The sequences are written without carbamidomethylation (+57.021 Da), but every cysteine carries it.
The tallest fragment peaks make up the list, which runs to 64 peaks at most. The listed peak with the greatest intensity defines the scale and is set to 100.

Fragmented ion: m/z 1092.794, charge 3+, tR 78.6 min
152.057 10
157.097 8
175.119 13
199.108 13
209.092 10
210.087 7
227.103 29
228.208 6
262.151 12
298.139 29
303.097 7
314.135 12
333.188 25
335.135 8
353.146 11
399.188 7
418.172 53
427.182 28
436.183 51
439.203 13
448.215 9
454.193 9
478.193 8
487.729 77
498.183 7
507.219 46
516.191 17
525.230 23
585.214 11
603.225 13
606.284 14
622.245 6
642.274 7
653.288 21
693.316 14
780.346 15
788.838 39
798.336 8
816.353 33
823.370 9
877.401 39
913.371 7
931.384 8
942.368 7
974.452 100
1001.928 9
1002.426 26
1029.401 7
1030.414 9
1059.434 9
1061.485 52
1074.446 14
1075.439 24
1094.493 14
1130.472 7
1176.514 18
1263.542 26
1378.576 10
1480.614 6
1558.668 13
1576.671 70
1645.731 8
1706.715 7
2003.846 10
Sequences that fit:
- [Gln->pyro-Glu]-QPGSTAQYDAGAGSPEAEPTDSDSPPSSSADASR | firm, 99%
Mods: cyclisation to pyroglutamate on the N-terminus
Calculated monoisotopic mass: 3275.3610 Da
Explained intensity: 79%
Backbone bonds with an ion: 24 of 33
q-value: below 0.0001
Protein match: Cyclin-G-associated kinase (GAK, O14976)
Position in protein: 757-790
Precursor neutral mass: 3275.360 Da
Fragment annotation: y10+ = 974.452, y10++ = 487.729, y16+ = 1576.671, y11+ = 1061.485, b5-H2O+ = 436.183, b6-H2O+ = 507.219, y16++ = 788.838, y9+ = 877.401, b8+ = 816.353, internal PE = 227.103, internal PEA = 298.139, internal PEAE = 427.182, y13+ = 1263.542, y3+ = 333.188, b6+ = 525.230, b7+ = 653.288, y12+ = 1176.514, internal PTDSD = 516.191, y8+ = 780.346, y7+ = 693.316, y6+ = 606.284, y9++ = 439.203, internal PTDSDS = 603.225, y16-H2O+ = 1558.668, y1+ = 175.119, internal PT = 199.108, internal SPE = 314.135, y2+ = 262.151, b4+ = 353.146, y14+ = 1378.576, b2+ = 209.092, b5+ = 454.193, b11+ = 1059.434, y4+ = 448.215, y20++ = 1001.928, internal AQYD = 478.193, b4-H2O+ = 335.135, b8-H2O+ = 798.336, b9+ = 931.384, b12+ = 1130.472, b9-H2O+ = 913.371, internal AEPT = 399.188

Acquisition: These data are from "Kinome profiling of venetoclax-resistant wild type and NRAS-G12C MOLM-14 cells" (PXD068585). Taxonomy: Homo sapiens. The sample: strain: MOLM-14; material: cells; genotype: NRAS G12C; extract: multiplexed kinase inhibitor bead enrichment. Digestion enzyme: trypsin. Tandem mass spectra were obtained on Q Exactive HF by means of HCD fragmentation.